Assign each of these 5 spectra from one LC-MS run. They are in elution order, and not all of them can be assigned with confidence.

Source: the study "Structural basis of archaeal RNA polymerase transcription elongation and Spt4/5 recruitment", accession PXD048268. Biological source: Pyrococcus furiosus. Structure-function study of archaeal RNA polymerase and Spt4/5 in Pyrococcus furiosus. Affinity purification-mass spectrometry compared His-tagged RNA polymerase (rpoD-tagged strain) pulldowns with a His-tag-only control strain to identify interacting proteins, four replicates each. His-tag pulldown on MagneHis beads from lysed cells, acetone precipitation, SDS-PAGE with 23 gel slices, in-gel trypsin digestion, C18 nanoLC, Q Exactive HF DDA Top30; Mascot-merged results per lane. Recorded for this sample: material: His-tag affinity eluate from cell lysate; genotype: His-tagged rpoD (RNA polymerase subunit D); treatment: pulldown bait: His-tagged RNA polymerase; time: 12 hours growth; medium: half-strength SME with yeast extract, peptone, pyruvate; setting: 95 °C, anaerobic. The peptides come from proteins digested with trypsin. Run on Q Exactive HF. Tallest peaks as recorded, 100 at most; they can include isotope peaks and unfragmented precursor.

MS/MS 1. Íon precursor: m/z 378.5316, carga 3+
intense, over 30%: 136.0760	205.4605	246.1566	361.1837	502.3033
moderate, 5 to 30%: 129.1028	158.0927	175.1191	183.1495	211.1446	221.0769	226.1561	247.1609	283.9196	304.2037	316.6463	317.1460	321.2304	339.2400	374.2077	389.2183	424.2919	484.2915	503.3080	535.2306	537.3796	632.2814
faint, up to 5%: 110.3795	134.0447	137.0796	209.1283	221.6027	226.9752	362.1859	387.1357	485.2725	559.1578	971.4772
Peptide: unknown

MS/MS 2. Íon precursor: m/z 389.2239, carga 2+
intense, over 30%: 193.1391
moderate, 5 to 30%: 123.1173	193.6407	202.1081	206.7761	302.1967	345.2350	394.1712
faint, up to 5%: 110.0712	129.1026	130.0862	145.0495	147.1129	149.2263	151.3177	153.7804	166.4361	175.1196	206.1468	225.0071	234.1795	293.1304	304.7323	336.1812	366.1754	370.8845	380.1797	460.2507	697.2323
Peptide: not identified

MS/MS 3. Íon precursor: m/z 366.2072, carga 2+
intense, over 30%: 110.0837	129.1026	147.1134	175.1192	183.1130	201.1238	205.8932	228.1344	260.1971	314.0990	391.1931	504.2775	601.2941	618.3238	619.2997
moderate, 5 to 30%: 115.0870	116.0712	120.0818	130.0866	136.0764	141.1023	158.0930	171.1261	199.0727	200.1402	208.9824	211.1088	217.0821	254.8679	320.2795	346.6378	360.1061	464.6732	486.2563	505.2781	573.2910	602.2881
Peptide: none found

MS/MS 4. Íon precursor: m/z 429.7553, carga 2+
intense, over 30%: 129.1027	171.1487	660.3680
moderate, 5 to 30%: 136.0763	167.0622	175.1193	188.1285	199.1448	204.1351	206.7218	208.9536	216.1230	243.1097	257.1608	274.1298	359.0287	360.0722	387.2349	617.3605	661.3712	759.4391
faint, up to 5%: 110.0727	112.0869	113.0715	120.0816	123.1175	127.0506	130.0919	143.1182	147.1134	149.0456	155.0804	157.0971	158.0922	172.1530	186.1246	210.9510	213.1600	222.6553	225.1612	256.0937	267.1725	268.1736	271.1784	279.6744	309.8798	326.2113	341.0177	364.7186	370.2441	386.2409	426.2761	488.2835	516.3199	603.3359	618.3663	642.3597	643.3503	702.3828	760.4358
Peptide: VVGSELVR (85%)
Modified residues: none
Intensity explained: 59%
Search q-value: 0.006
Explained peaks: 112.0869 [imm R-NH3], 129.1027 [internal VG-CO], 157.0971 [internal VG], 158.0922 [y1-NH3], 171.1487 [a2], 172.1530 [a2 13C], 175.1193 [y1], 199.1448 [b2], 213.1600 [internal LV], 257.1608 [y2-NH3], 370.2441 [y3-NH3], 516.3199 [y4], 642.3597 [y6-H2O], 643.3503 [y6-NH3], 660.3680 [y6], 661.3712 [y6 13C], 759.4391 [y7], 760.4358 [y7 13C]

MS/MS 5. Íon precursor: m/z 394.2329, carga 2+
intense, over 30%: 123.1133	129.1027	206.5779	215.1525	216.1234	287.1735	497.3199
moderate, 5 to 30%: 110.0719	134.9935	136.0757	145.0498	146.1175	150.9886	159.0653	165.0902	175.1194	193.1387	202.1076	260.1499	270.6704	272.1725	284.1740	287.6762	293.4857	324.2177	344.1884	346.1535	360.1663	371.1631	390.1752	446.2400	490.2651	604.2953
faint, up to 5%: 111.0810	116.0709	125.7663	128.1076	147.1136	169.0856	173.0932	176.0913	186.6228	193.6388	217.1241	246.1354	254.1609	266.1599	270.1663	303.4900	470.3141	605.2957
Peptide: not identified